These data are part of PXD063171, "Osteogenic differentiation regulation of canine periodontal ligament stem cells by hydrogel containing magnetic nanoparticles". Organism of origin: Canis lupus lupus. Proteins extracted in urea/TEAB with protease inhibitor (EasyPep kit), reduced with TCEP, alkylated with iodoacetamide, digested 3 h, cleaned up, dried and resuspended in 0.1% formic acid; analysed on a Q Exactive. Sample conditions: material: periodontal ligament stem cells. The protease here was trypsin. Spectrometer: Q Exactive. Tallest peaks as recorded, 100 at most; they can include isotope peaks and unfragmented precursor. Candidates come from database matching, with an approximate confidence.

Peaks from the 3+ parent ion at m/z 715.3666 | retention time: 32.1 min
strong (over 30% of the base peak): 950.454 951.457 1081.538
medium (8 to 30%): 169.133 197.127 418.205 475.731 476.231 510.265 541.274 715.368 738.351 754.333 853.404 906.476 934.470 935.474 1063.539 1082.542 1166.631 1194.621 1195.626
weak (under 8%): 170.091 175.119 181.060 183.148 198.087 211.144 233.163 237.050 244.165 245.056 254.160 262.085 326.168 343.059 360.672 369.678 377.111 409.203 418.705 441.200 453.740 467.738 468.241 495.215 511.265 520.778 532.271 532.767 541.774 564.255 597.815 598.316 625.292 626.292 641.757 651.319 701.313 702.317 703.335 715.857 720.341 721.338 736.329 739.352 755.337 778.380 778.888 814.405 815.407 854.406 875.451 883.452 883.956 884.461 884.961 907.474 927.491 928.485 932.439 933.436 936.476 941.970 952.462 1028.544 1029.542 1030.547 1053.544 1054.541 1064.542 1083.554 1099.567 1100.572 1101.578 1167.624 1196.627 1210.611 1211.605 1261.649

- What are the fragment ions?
  y1 +R: 175.119
y4 +TSF: 510.265
y5 +D: 625.292
y6 +E: 754.333
y7 +V: 853.404
y8 +P: 950.454
y8²⁺: 475.731
y9 +L: 1063.539
y9²⁺: 532.271
y10 +F: 1210.611
b2 +RP: 254.160
b6: 651.319
b7 +S: 738.351
b7²⁺: 369.678
b8²⁺ +P: 418.205
b9 +V: 934.470
b9²⁺: 467.738
b10 +F: 1081.538
b10²⁺: 541.274
b11 +L: 1194.621
b11²⁺: 597.815
y6-H2O: 736.329
y8-H2O: 932.439
y8-NH3: 933.436
b7-H2O: 720.341
b7-H2O²⁺: 360.672
b8-H2O²⁺: 409.203
a9: 906.476
a10: 1053.544
a11: 1166.631
int(PV-CO): 169.133
int(LP-CO): 183.148
int(PV): 197.127
int(LP): 211.144
int(PVE): 326.168
int(PGPQD): 495.215
b8²⁺ isotope: 418.705
b9²⁺ isotope: 468.241
y8²⁺ isotope: 476.231
y4 isotope: 511.265
b10²⁺ isotope: 541.774
b11²⁺ isotope: 598.316
y5 isotope: 626.292
b7 isotope: 739.352
y6 isotope: 755.337
y7 isotope: 854.406
a9 isotope: 907.474
b9 isotope: 935.474
b9 2nd isotope: 936.476
y8 isotope: 951.457
y8 2nd isotope: 952.462
a10 isotope: 1054.541
y9 isotope: 1064.542
b10 isotope: 1082.542
b10 2nd isotope: 1083.554
a11 isotope: 1167.624
b11 isotope: 1195.626
b11 2nd isotope: 1196.627
y10 isotope: 1211.605

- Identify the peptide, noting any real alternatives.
  1. RPGPQDSPVFLPVEDTSFR [0.99]

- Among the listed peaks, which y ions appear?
  y1, y4, y5, y6, y7, y8, y9 and y10.

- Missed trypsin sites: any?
  None.

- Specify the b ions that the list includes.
  b2, b6, b7, b8, b9, b10 and b11.